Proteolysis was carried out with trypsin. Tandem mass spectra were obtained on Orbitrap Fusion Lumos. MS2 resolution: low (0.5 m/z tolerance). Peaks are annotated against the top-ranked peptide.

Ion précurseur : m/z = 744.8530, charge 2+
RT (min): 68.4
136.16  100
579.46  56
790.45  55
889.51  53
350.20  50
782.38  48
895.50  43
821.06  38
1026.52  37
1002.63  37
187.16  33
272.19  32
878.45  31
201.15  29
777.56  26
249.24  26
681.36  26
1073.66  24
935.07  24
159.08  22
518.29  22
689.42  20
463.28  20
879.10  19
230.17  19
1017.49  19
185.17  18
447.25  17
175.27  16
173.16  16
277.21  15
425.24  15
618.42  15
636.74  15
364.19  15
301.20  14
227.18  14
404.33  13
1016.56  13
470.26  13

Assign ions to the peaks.
- y4, 447.25
- y5, 518.29
- y6, 681.36
- y7, 782.38
- y8, 895.50
- y9, 1026.52
- b2, 187.16
- b3, 350.20
- b4, 463.28
- y2-NH3, 201.15
- y8-NH3, 878.45
- b6-H2O, 689.42
- b7-H2O, 790.45
- a2, 159.08
- imm(Y), 136.16

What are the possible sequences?
GEYLMLTYANDAK
Probability correct: 99%

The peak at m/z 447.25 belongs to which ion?
m/z 447.25: y4, the last 4 residues (NDAK), charge 1+.